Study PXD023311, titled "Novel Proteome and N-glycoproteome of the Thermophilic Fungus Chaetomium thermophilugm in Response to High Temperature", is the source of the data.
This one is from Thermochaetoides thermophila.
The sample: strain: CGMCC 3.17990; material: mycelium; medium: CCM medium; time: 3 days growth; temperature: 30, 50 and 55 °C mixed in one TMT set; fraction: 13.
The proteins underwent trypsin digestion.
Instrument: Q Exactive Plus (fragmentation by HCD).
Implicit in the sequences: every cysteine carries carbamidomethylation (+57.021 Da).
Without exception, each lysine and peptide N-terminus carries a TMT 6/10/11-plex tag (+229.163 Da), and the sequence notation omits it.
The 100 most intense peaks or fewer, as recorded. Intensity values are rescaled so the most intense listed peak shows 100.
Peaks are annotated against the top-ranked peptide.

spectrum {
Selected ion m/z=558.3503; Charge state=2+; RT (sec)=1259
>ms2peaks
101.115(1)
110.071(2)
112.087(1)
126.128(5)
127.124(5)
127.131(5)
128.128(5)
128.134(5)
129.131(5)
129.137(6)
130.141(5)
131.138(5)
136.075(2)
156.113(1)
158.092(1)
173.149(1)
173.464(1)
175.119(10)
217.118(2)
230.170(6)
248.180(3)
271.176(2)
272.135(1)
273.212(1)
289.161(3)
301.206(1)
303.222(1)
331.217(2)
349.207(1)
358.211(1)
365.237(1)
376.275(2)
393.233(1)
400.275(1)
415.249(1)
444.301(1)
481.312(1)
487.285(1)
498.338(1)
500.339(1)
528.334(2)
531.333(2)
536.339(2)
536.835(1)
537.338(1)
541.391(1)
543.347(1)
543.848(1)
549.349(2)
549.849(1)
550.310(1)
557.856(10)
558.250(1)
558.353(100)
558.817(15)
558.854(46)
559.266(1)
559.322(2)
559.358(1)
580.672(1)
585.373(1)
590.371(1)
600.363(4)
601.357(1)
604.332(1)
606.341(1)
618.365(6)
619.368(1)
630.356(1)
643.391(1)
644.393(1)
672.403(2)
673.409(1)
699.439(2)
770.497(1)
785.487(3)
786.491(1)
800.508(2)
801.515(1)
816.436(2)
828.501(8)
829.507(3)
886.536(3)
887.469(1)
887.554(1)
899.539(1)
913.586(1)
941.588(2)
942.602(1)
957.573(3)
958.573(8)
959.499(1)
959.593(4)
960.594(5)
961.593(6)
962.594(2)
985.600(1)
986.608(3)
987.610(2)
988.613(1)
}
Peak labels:
- 175.119: y1 +R
- 498.338: y4 +PLL
- 585.373: y5 +S
- 672.403: y6 +S
- 785.487: y7 +L
- 331.217: b1 +T
- 444.301: b2 +L
- 531.333: b3 +S
- 618.365: b4 +S
- 828.501: b6 +PL
- 941.588: b7 +L
- 158.092: y1-NH3
- 271.176: y2-NH3
- 481.312: y4-NH3
- 303.222: a1
- 590.371: a4
- 800.508: a6
- 913.586: a7
- 549.349: p-H2O²⁺
- 558.353: p²⁺
- 112.087: Imm-R-NH3
- 230.170: tag ion
- 126.128: reporter ion
- 127.124: reporter ion
- 127.131: reporter ion
- 128.128: reporter ion
- 128.134: reporter ion
- 129.131: reporter ion
- 129.137: reporter ion
- 130.141: reporter ion
- 131.138: reporter ion
- 549.849: p-H2O²⁺ 13C
- 558.854: p²⁺ 13C
- 559.358: p²⁺ 13C2
- 619.368: b4 13C
- 673.409: y6 13C
- 786.491: y7 13C
- 801.515: a6 13C
- 829.507: b6 13C
Peptide candidates:
#1 TLSSPLLR | 99%
Calculated mass: 1114.6913 Da | Precursor mass error: -4.7 ppm | Intensity explained: 68% | Backbone bonds with an ion: 6 of 7 | From protein: Putative Co-chaperone protein (CTHT_0003660, G0RZP1) | Position in protein: 174-181 | Residues whose order the peaks leave open: P5-L6